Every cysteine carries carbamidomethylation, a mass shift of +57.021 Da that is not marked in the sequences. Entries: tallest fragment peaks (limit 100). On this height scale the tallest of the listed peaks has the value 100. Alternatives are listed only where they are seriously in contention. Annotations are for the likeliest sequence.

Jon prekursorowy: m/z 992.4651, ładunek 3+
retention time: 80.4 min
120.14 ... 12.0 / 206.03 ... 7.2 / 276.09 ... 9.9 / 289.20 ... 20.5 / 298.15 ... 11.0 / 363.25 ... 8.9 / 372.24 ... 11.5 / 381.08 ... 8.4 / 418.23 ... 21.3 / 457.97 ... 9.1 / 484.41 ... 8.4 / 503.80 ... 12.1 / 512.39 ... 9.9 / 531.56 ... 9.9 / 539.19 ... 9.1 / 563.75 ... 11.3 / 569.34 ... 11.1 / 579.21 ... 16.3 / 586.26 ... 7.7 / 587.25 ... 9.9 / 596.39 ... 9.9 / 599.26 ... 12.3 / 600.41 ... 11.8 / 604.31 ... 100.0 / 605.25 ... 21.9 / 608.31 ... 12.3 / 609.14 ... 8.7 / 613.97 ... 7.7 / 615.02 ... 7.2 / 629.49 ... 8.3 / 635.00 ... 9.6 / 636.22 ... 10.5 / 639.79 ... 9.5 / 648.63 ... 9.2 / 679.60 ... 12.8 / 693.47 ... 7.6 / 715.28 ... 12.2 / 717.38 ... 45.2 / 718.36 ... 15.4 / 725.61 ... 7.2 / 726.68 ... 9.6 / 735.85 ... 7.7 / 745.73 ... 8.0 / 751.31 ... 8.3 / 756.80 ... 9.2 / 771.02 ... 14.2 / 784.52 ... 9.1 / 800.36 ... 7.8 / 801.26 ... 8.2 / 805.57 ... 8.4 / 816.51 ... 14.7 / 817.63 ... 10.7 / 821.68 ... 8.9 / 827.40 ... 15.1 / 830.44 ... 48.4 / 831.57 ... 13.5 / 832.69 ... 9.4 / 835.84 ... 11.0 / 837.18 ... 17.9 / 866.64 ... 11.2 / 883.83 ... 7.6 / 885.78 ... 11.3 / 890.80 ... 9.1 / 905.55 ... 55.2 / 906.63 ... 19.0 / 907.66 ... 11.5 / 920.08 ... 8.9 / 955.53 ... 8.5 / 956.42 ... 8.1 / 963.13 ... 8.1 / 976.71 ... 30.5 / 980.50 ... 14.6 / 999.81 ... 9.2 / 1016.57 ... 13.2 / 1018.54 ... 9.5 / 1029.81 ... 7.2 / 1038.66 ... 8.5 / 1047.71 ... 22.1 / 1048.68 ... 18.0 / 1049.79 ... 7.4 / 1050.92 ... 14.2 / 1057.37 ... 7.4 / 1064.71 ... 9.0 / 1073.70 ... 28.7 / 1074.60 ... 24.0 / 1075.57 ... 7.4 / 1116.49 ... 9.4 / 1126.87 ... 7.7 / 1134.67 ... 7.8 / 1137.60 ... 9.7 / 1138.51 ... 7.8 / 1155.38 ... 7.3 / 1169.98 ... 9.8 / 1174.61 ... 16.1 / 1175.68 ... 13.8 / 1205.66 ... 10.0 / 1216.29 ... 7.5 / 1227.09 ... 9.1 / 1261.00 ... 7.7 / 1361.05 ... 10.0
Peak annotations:
ion	m/z
y2 +NR	289.20
y3 +E	418.23
y5 +GE	604.31
y6 +I	717.38
y7 +L	830.44
y8 +W	1016.57
y10 +TG	1174.61
y19++	976.71
b12++	613.97
b21++	980.50
y5-H2O	586.26
y5-NH3	587.25
b22++ or y9	1073.70
imm(F)	120.14
y5 13C	605.25
y6 13C	718.36
y7 13C	831.57
y10 13C	1175.68
Call: LGIHASPTCSMAFGDAGGATGWLIGEENR
Confidence: 90%
Modified residues: only the fixed ones | Formula: C127H195N37O42S2 | Explained intensity: 33% | Cleavages seen: 9 of 28 | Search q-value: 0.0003 | Measured neutral mass: 2974.373 Da | Residues whose order the peaks leave open: L1-S10, M11-A12, F13-A19, T20-G21, G25-E26, N28-R29

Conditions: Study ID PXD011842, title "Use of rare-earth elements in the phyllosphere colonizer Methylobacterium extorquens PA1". The sample was prepared from Methylorubrum extorquens PA1. Experimental condition: strain: PA1; material: bacterial cells. Proteins were digested with trypsin. Tandem mass spectra were obtained on Orbitrap Fusion by means of HCD fragmentation. Fragment m/z values are accurate only to about 0.5.